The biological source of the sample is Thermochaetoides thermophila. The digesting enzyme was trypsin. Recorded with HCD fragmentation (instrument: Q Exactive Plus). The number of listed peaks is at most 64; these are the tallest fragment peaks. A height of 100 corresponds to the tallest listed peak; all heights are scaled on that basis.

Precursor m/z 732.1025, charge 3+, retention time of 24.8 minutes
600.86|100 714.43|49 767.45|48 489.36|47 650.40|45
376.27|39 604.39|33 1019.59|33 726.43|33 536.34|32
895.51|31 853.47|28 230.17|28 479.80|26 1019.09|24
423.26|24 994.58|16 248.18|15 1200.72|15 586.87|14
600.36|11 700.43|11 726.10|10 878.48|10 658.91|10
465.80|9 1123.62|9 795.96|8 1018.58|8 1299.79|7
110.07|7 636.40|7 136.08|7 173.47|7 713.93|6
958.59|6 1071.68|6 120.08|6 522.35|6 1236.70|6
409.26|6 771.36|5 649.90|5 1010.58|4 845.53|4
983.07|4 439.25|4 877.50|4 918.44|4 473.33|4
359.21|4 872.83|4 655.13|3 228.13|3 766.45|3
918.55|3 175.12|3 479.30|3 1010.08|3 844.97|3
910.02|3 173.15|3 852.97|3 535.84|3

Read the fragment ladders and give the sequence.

Precursor neutral mass is 2193.286 Da (m/z 732.1025, charge state 3+).

y ladder (C-terminus first), start = water + proton (19.018):
y1 376.27: +357.25 = K(+229.16)
y2 489.36: +113.09 = L/I
y3 604.39: +115.03 = D
y4 767.45: +163.06 = Y
y5 895.51: +128.06 = Q
y6 994.58: +99.07 = V
y7 1123.62: +129.04 = E
y8 1236.70: +113.08 = L/I
Step from the last y ion to MH+: 957.59 = a gap, left open

b series, N-terminal end first, starting from the mass of a proton (1.007):
b1 359.21: +358.20 = E with the terminal +229.16
b? 958.59: +599.38 = a gap, left open
b? 1071.68: +113.09 = L/I
b? 1200.72: +129.04 = E
b? 1299.79: +99.07 = V

That gives [TMT6plex]-E[599.38 Da]LEVQYDLK[TMT6plex]; these steps do not settle the rest. L is written for L/I.

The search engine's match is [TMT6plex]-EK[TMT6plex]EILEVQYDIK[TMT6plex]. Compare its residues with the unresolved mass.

- K[TMT6plex]EI: calculated 599.385, observed 599.38
Whole peptide: calculated 2193.287 Da, measured 2193.286.

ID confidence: confident, 99%
Peak labels:
* 136.08 = imm Y
* 228.13 = int. VQ
* 230.17 = tag ion
* 359.21 = b1
* 376.27 = y1
* 423.26 = b3++
* 439.25 = y5-H2O++
* 479.80 = b4++
* 489.36 = y2
* 536.34 = b5++
* 600.86 = b6++
* 604.39 = y3
* 650.40 = b7++
* 714.43 = b8++
* 726.10 = prec-H2O+++
* 726.43 = prec-NH3+++
* 767.45 = y4
* 795.96 = b9++
* 844.97 = b10-NH3++
* 853.47 = b10++
* 877.50 = y5-H2O
* 878.48 = y5-NH3
* 895.51 = y5
* 910.02 = b11++
* 918.55 = y11++
* 958.59 = b4
* 994.58 = y6
* 1071.68 = b5
* 1123.62 = y7
* 1200.72 = b6
* 1236.70 = y8
* 1299.79 = b7